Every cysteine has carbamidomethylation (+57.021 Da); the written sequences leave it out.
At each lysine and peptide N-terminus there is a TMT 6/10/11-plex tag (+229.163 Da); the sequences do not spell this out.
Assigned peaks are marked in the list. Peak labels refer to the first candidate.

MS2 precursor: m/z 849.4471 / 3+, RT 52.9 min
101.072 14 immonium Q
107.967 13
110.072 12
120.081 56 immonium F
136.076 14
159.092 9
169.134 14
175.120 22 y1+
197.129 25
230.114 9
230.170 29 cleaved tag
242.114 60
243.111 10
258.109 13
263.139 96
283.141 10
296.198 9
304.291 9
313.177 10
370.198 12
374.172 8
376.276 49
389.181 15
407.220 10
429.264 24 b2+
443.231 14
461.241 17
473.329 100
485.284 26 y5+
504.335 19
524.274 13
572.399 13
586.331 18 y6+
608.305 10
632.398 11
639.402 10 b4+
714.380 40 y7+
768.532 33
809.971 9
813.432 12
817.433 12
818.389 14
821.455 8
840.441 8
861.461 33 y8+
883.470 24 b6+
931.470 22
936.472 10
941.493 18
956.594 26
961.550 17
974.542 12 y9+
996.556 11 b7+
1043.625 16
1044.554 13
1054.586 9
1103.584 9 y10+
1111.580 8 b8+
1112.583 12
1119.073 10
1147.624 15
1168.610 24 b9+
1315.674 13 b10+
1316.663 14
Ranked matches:
1. AQPLEDLDGFQELFQTPAAAR (0.99)
Mods: only the fixed ones | Chemical formula: C111[13C]4H177N28[15N]O36 | Explained intensity: 30% | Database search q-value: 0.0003 | Taxon: Rattus norvegicus

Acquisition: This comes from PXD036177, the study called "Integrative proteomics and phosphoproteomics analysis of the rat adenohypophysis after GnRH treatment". The sample was taken from Rattus norvegicus. Recorded for this sample: material: adenohypophysis; multiplexed conditions: negative control and GnRH (gonadorelin) treated. The digestion used trypsin. MS instrument: Q Exactive HF | fragmentation: HCD.